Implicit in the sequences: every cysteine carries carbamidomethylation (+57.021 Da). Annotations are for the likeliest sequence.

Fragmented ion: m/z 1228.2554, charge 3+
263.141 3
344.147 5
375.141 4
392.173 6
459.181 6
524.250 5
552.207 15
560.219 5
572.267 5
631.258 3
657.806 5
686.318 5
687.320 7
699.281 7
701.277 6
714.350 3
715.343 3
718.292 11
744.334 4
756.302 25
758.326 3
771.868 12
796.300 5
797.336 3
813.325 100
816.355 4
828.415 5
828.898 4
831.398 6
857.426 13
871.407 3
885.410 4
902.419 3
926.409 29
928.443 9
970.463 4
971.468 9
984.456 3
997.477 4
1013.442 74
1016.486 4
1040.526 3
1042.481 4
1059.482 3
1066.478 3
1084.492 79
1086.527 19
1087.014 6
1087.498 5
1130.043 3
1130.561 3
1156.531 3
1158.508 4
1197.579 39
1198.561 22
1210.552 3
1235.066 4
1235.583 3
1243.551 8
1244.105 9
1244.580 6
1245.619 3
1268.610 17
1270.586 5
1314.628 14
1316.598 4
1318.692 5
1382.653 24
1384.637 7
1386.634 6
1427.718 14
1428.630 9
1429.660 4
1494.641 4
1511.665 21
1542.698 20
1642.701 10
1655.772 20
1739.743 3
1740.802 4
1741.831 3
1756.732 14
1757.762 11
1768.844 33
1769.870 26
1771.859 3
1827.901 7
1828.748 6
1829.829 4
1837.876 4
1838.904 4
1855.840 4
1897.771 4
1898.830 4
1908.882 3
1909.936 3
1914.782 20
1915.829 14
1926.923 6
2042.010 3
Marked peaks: 392.173 is y3; 552.207 is y4; 699.281 is y5; 756.302 is y6; 813.325 is y7; 926.409 is y8; 1013.442 is y9; 1084.492 is y10; 1197.579 is y11; 1268.610 is y12; 1382.653 is y13; 1511.665 is y14; 1642.701 is y15; 1756.732 is y16; 524.250 is b5; 687.320 is b6; 744.334 is b7; 857.426 is b8; 971.468 is b9; 1314.628 is b12; 657.806 is b12^2; 1427.718 is b13; 714.350 is b13^2; 1542.698 is b14; 771.868 is b14^2; 1655.772 is b15; 828.415 is b15^2; 1768.844 is b16; 928.443 is b17^2; 1926.923 is b18; 1086.527 is b20^2; 375.141 is y3-17; 796.300 is y7-17; 1066.478 is y10-18; 1494.641 is y14-17; 1739.743 is y16-17; 1897.771 is y18-17; 1837.876 is b17-18; 1838.904 is b17-17; 1909.936 is b18-17; 1235.066 is b23-17^2; 344.147 is int IDD
Match: GVTEHYGINIDDIDLISANMENALASIGGFCCGR, 0.99
Calculated monoisotopic mass: 3681.6862 Da
Cleavages seen: 25 of 33
Organism: Homo sapiens
Observed mass: 3681.744 Da

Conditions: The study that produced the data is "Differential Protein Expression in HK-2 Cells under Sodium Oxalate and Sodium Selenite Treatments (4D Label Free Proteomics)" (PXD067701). Sample organism: Homo sapiens. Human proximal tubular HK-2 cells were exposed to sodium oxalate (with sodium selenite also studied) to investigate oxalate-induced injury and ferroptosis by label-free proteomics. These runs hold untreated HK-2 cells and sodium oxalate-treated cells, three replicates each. Conditions of this sample: strain: HK-2; material: cells; treatment: sodium oxalate. Protease used: trypsin. The spectra come from Q Exactive, and fragmentation was by HCD.